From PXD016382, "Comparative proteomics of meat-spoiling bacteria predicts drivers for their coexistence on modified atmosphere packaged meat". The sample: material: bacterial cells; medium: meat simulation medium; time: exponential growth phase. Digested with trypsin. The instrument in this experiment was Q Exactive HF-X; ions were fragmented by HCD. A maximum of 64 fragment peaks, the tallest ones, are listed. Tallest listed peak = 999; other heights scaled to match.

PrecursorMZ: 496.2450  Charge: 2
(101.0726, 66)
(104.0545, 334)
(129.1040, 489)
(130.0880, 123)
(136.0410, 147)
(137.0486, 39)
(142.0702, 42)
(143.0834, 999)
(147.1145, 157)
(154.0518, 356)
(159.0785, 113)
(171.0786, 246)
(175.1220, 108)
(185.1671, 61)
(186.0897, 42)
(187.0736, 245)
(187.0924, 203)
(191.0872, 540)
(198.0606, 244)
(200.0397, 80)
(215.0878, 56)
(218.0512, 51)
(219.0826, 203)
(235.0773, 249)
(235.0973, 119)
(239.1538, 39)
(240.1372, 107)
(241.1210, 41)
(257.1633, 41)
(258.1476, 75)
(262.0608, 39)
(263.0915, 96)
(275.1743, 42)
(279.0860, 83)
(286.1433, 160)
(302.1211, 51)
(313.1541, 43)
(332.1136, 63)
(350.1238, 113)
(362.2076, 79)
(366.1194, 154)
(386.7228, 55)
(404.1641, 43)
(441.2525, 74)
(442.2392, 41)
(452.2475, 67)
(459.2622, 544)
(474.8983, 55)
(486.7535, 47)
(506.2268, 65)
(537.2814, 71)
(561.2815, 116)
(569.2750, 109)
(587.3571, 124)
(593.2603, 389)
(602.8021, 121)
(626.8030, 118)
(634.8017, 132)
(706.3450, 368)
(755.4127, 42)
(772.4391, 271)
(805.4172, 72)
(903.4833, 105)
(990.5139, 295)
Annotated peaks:
mz,ion
175.12,y1 +R
506.23,y4 +SED
593.26,y5 +S
706.35,y6 +I
805.42,y7 +V
187.07,b2 +DA
286.14,b3 +V
159.08,a2
258.15,a3
Proposed sequence: DAVISSEDR, probability 0.99
Elemental formula: C39H66N12O18; Calculated mass: 990.4618 Da; Error: +13.7 ppm; Intensity explained: 16%; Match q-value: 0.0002; Neutral mass: 990.475 Da; Residues the ladder does not order: D1-A2, S6-D8